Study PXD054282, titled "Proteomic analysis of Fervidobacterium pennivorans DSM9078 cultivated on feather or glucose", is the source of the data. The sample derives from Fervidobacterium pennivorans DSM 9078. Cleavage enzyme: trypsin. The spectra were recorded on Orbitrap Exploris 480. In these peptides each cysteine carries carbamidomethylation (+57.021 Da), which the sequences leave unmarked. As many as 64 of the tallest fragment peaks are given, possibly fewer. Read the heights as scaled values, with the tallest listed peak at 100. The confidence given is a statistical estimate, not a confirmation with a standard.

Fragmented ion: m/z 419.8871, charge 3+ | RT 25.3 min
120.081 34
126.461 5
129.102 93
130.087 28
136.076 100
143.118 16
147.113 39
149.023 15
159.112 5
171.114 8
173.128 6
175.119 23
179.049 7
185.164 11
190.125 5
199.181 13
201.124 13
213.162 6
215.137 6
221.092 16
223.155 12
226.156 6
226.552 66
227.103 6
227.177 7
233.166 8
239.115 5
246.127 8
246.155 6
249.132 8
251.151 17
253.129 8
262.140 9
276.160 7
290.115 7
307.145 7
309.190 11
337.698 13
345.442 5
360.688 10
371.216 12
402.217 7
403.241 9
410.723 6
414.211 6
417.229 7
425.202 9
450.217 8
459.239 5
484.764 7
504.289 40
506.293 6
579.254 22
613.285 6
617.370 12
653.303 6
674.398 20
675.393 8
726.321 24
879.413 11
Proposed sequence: HLKPEDLYDK (99%)
Modifications: none; Elemental formula: C57H88N14O18; Error: -0.5 ppm; Matched intensity: 38%; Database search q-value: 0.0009; From protein: Alcohol dehydrogenase, class IV (Ferpe_1132, H9UCJ0); Observed mass: 1256.639 Da; Residues whose order the peaks leave open: H1-L2, P4-D6
Fragment assignments:
120.081 34 unknown
126.461 5 unknown
129.102 93 y1-H2O
130.087 28 y1-NH3
136.076 100 Imm-Y
143.118 16 unknown
147.113 39 y1
149.023 15 unknown
159.112 5 unknown
171.114 8 unknown
173.128 6 unknown
175.119 23 unknown
179.049 7 unknown
185.164 11 unknown
190.125 5 b3++
199.181 13 unknown
201.124 13 unknown
213.162 6 unknown
215.137 6 unknown
221.092 16 unknown
223.155 12 a2
226.156 6 unknown
226.552 66 unknown
227.103 6 unknown
227.177 7 unknown
233.166 8 unknown
239.115 5 unknown
246.127 8 unknown
246.155 6 unknown
249.132 8 unknown
251.151 17 b2
253.129 8 unknown
262.140 9 y2
276.160 7 unknown
290.115 7 unknown
307.145 7 unknown
309.190 11 unknown
337.698 13 unknown
345.442 5 unknown
360.688 10 b6++
371.216 12 unknown
402.217 7 unknown
403.241 9 unknown
410.723 6 unknown
414.211 6 precursor-NH3+++
417.229 7 b7++
425.202 9 y3
450.217 8 unknown
459.239 5 unknown
484.764 7 unknown
504.289 40 unknown
506.293 6 unknown
579.254 22 unknown
613.285 6 unknown
617.370 12 unknown
653.303 6 unknown
674.398 20 unknown
675.393 8 unknown
726.321 24 unknown
879.413 11 y7